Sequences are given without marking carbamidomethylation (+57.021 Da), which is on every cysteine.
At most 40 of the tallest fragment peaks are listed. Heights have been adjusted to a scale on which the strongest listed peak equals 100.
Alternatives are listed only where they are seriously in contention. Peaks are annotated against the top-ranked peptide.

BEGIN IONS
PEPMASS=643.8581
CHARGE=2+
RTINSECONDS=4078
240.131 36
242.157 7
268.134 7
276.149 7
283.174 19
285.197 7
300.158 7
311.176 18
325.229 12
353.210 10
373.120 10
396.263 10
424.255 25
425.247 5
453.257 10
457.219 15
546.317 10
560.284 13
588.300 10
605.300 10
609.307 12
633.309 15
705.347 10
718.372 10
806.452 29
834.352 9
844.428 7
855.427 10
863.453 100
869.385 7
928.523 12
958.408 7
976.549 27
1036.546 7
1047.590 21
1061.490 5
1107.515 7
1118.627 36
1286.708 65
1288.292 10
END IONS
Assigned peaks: y5 (546.317); y7 (806.452); y8 (863.453); y9 (976.549); y10 (1047.590); y11 (1118.627); b3 (240.131); b4 (311.176); b5 (424.255); a5 (396.263); precursor (1286.708)
ID: APAALGPYSQAIK
Confidence: 99%
Could also be: none found
Modified residues: none; Chemical formula: C59H95N15O17; Calculated mass: 1285.7030 Da; Precursor error: -1.1 ppm; Source protein: Reactive Intermediate Deaminase A, chloroplastic (RIDA, Q94JQ4); Observed mass: 1285.702 Da; Order not shown by the fragments: A1-P2, P7-Y8, S9-K13

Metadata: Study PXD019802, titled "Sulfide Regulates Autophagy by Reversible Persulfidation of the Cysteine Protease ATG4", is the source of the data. This one is from Arabidopsis thaliana. The sample: genotype: wild type; material: leaf; treatment: abscisic acid; time: 3 h; medium: soil; extract: persulfidated proteins (tag-switch, streptavidin enrichment). Protein cleavage by trypsin. Spectrometer: TripleTOF 5600.